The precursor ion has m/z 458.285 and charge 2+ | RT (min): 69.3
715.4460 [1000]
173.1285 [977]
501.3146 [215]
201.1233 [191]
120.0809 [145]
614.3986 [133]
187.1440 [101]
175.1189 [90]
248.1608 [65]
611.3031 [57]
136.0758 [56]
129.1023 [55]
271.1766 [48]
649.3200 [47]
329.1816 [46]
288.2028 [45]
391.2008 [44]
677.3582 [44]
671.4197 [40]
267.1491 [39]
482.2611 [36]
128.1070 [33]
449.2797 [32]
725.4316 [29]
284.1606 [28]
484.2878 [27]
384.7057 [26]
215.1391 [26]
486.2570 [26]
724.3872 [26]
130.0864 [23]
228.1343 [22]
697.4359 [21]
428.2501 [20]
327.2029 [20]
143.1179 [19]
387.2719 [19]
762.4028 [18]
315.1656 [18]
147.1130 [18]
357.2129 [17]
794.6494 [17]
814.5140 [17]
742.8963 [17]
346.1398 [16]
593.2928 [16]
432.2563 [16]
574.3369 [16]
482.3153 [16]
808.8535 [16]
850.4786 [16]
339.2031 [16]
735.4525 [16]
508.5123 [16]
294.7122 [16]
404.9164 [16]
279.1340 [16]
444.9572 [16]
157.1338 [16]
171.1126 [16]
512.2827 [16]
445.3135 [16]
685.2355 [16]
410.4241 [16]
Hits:
* TVTINVLR | 99%
Mods: none | Explained intensity: 71% | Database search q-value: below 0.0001 | Source protein: Methyltransferase domain-containing protein (CHLRE_11g467740v5, A8JBY3) | Residues: 284-291 | Order not fixed by the main ion series: none
Assigned peaks:
a2 173.1285
y1 175.1189
internal TI-CO 187.1440
b2 201.1233
internal TI 215.1391
internal IN 228.1343
y2-NH3 271.1766
b3-H2O 284.1606
y2 288.2028
internal INV 327.2029
internal TIN 329.1816
y3 387.2719
internal VTIN 428.2501
prec-H2O 2+ 449.2797
y4-NH3 484.2878
y4 501.3146
y5 614.3986
y6-H2O 697.4359
y6 715.4460
y7 814.5140

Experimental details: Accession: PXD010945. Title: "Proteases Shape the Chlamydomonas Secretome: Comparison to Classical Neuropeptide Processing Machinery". This one is from Chlamydomonas reinhardtii. Sample conditions: material: soluble secretome of mating gametes; extract: SDS-PAGE gel slice, tryptic digest. The proteins underwent trypsin digestion. Acquisition was done on Orbitrap Fusion.